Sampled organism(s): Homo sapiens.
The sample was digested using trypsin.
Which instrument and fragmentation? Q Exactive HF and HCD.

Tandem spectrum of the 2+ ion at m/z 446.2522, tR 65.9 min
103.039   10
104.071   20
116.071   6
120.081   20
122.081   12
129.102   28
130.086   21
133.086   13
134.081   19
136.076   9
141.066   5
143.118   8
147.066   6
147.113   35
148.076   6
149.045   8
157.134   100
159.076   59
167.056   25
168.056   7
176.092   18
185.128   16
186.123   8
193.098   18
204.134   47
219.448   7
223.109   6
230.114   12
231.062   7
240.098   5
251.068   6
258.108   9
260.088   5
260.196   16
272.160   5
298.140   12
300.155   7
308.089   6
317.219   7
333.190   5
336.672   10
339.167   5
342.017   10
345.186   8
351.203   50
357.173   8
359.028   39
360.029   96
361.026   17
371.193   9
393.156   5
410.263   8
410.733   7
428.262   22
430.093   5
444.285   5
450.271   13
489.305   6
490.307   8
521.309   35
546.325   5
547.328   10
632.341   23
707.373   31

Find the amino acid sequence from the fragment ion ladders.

Precursor m/z = 446.2522, charge = 2+, neutral mass = 890.490 Da.

y series, reading in from the C-terminus, initial value water plus a proton (19.018):
y1 147.113: +128.095 = K
y2 204.134: +57.021 = G
y3 351.203: +147.069 = F
y4 450.271: +99.068 = V
y5 521.309: +71.038 = A
y6 707.373: +186.064 = E(+57.02)
Difference between MH+ and the last y ion: 184.12 = a mass that would fit A + L/I

Reading the b ions from the N-terminus, with a proton (1.007) as the start:
b2 185.128: +184.121 = a mass that would fit A + L/I
b3 371.193: +186.065 = E(+57.02)

Reading, N- to C-terminus: <gap 184.121>E(+57.02)AVFGK (unresolved stretches are given as masses).

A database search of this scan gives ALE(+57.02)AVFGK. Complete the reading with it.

- AL: calculated 184.121, observed 184.121
Its calculated mass is 890.486 Da, and the precursor gives 890.490.

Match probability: 0.85
Peak identities: 157.134 (a2), 351.203 (y3), 204.134 (y2), 521.309 (y5), 147.113 (y1), 707.373 (y6), 129.102 (y1-H2O), 130.086 (y1-NH3), 120.081 (immonium F), 185.128 (b2), 450.271 (y4), 371.193 (b3), 186.123 (y2-H2O), 345.186 (y6-H2O²⁺), 410.733 (y7²⁺), 333.190 (y3-H2O)